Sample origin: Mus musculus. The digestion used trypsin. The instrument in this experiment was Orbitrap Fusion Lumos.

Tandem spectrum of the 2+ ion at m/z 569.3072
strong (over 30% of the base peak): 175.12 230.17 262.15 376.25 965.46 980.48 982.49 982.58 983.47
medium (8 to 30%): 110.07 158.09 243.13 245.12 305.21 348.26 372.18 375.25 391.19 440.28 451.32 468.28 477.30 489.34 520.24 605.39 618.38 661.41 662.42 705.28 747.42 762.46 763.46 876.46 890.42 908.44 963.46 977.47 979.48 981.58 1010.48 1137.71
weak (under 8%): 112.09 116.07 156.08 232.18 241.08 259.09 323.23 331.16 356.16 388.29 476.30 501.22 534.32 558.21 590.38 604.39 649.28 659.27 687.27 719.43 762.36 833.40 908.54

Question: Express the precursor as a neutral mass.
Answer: Mass (neutral) 1136.600 Da, computed as (m/z − 1.00728) × 2.

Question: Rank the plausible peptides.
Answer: (tmtpro)-ALEEESR [99%]

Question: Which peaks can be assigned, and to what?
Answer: 112.09 = R-NH3 immonium, 158.09 = y1-NH3, 175.12 = y1, 245.12 = y2-NH3, 262.15 = y2, 305.21 = tag ion, 348.26 = a1, 372.18 = int LEE, 376.25 = b1, 391.19 = y3, 489.34 = b2, 501.22 = int LEEE, 520.24 = y4, 590.38 = a3, 618.38 = b3, 649.28 = y5, 719.43 = a4, 747.42 = b4, 762.36 = y6, 876.46 = b5